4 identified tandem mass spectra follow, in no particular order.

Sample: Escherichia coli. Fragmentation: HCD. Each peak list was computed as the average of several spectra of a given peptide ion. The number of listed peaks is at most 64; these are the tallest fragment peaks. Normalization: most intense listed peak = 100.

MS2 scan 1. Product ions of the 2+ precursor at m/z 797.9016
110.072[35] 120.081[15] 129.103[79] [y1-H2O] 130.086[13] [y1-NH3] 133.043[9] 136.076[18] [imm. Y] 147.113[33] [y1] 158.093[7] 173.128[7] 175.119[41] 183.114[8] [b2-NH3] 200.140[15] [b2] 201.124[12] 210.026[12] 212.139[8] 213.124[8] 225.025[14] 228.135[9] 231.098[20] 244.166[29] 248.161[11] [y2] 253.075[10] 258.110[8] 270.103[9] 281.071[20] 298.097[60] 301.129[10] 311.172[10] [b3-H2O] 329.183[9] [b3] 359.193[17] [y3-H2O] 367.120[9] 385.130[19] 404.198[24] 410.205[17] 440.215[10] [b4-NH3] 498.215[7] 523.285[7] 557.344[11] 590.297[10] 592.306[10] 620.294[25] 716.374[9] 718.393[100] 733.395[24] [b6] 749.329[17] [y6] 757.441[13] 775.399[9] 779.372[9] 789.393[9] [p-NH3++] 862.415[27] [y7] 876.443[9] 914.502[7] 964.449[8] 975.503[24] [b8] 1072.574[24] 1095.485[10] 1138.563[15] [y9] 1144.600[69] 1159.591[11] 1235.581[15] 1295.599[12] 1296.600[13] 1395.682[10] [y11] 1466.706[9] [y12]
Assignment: KAEQYLLENET(+27.99)TK
Confidence: 95%
Next best: KAEQYLLENETT(+27.99)K (confidence 5%)
Cleavages seen: 9 of 12

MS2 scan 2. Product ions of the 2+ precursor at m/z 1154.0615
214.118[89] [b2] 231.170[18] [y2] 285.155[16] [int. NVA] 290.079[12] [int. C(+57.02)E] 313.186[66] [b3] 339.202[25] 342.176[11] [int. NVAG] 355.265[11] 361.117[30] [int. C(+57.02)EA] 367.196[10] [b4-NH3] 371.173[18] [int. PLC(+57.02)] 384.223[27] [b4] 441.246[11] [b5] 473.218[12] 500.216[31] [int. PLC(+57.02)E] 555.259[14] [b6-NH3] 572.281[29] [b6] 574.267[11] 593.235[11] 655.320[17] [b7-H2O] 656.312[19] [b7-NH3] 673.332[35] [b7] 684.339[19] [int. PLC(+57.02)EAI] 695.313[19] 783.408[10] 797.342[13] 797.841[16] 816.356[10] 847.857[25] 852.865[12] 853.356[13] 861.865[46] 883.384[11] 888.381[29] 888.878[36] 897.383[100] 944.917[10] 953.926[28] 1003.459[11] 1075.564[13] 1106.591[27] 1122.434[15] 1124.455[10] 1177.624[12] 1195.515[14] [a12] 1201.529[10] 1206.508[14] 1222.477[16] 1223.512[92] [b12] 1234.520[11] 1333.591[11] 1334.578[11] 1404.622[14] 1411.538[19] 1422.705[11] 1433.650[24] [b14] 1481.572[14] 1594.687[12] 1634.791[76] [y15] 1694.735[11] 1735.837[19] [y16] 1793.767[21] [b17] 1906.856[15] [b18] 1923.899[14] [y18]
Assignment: VNVAGMTPDNMAPLC(+57.02)EAIVAVL + a sodium ion in place of a proton (+21.982 Da) (site open)
Confidence: 98%
Next best: none close

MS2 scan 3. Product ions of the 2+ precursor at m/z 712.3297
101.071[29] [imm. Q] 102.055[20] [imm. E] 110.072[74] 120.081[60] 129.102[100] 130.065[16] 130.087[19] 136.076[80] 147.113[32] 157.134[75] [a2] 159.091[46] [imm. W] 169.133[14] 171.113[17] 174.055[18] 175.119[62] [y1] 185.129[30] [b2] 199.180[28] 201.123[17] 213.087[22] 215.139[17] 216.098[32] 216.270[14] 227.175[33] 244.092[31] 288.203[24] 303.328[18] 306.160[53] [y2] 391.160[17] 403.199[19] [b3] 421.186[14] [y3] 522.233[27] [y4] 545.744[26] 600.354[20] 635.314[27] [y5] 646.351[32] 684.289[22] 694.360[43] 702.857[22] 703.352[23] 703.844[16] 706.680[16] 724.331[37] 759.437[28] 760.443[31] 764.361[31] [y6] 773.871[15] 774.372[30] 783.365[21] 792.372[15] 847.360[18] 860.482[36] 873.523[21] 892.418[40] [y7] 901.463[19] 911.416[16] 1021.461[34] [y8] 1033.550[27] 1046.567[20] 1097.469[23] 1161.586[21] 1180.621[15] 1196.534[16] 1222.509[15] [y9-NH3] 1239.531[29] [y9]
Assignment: AIW(+31.99)EQELTDMR
Confidence: 99%
Next best: none close
Cleavages seen: 9 of 10

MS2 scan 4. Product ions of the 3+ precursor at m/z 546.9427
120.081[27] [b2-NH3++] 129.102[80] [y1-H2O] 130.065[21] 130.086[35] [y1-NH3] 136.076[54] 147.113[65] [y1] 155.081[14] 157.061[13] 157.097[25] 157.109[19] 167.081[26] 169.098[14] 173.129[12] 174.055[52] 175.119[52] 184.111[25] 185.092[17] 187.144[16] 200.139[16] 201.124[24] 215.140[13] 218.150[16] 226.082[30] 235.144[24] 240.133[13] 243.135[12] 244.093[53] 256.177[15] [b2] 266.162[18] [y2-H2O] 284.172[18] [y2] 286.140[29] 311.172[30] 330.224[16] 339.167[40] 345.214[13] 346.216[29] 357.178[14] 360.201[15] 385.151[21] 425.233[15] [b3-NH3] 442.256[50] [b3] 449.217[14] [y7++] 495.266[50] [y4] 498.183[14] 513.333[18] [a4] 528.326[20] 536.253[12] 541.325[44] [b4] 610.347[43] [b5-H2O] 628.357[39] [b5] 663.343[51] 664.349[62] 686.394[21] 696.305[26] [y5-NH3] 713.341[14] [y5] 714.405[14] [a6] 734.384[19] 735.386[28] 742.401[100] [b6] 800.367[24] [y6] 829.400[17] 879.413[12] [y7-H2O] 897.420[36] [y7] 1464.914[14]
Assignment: RVWVSNPSW(+31.99)PNHK
Confidence: 99%
Next best: none close
Cleavages seen: 10 of 12